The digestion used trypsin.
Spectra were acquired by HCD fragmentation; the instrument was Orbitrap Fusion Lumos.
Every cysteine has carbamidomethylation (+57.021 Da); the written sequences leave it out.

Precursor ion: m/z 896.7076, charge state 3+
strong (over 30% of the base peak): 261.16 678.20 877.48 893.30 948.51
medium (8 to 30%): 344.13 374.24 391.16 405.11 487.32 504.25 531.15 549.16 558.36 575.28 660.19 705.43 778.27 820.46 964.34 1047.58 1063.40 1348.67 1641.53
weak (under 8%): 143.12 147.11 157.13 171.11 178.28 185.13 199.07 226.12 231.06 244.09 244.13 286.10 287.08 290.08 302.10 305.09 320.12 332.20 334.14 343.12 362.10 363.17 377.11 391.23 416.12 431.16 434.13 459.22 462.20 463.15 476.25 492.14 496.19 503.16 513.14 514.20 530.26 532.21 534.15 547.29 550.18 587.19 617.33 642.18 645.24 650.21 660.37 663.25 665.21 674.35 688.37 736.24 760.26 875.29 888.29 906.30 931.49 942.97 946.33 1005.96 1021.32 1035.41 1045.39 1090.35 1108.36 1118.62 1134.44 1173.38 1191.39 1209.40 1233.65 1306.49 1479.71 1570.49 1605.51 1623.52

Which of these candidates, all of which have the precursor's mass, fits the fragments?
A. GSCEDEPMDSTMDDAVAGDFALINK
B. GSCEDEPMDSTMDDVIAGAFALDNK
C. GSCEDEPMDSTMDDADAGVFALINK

A fits best. Count the b and y ions that match: 26 for A, 17 for B and 23 for C.

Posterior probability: 99%
Peak annotations: {"AV-CO internal": 143.12, "y1": 147.11, "AL-CO internal": 157.13, "AV internal": 171.11, "AL internal": 185.13, "DD internal": 231.06, "AGD internal": 244.09, "y2-NH3": 244.13, "y2": 261.16, "b3-H2O": 287.08, "CE internal": 290.08, "DDA internal": 302.10, "b3": 305.09, "STM internal": 320.12, "FAL internal": 332.20, "DFA internal": 334.14, "PMD internal": 344.13, "MDD internal": 362.10, "y3": 374.24, "SCE internal": 377.11, "AGDF internal": 391.16, "CED internal": 405.11, "b4-H2O": 416.12, "PMDS internal": 431.16, "b4": 434.13, "TMDD internal": 463.15, "y4": 487.32, "SCED internal": 492.14, "b5-H2O": 531.15, "PMDST internal": 532.21, "CEDE internal": 534.15, "b5": 549.16, "y5": 558.36, "y12^2": 617.33, "a6": 650.21, "b6-H2O": 660.19, "PMDSTM internal": 663.25, "b6": 678.20, "y6": 705.43, "y7": 820.46, "y8": 877.48, "b8-H2O": 888.29, "b8": 906.30, "y9-NH3": 931.49, "y9": 948.51, "y19^2": 1005.96, "b9": 1021.32, "y10": 1047.58, "b10-H2O": 1090.35, "b10": 1108.36, "y11": 1118.62, "b11-H2O": 1191.39, "b11": 1209.40, "y12": 1233.65, "y13": 1348.67, "y14": 1479.71, "b14": 1570.49, "b15-H2O": 1623.52, "b15": 1641.53}